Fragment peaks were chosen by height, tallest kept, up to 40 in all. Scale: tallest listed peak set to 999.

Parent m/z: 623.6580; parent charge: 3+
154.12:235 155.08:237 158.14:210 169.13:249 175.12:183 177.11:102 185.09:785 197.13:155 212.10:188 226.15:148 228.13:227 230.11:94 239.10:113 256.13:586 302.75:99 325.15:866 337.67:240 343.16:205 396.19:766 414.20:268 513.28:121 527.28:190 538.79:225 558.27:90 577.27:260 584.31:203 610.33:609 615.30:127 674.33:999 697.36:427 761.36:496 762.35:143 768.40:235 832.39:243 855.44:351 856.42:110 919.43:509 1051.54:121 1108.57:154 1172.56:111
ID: (ac)-AAASALGLGPVSASPPAM(ox)SR
Confidence in the match: confident
Modifications: acetylation on the N-terminus and oxidation on M18 | Elemental formula: C79H133N23O27S | Calculated monoisotopic mass: 1867.9462 Da | Share of listed intensity explained: 83% | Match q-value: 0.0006 | Taxon: Chlamydomonas reinhardtii | Precursor neutral mass: 1867.952 Da | Order not shown by the fragments: A1-A2, P10-V11, P16-S19
Assignments: 155.08 (int. GP); 169.13 (int. PV-CO); 175.12 (y1); 185.09 (b2); 197.13 (int. PV); 212.10 (int. AAS-H2O); 228.13 (a3); 230.11 (int. AAS); 256.13 (b3); 325.15 (b4-H2O); 337.67 (y6(2+)); 343.16 (b4); 396.19 (b5-H2O); 414.20 (b5); 513.28 (y5-CH4SO); 527.28 (b6); 558.27 (y11(2+)); 577.27 (y5); 584.31 (b7); 610.33 (y6-CH4SO); 674.33 (y6); 697.36 (y7-CH4SO); 761.36 (y7); 768.40 (y8-CH4SO); 832.39 (y8); 919.43 (y9); 1108.57 (y12-CH4SO); 1172.56 (y12)

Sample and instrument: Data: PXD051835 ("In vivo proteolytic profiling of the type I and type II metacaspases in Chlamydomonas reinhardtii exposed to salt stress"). Sample species: Chlamydomonas reinhardtii. The sample: material: cells; extract: N-terminal peptides enriched by strong cation exchange; mix: wild type (light label) and metacaspase mutant (heavy label). The digest was prepared with trypsin. Precursors were fragmented using HCD; instrument: Q Exactive HF.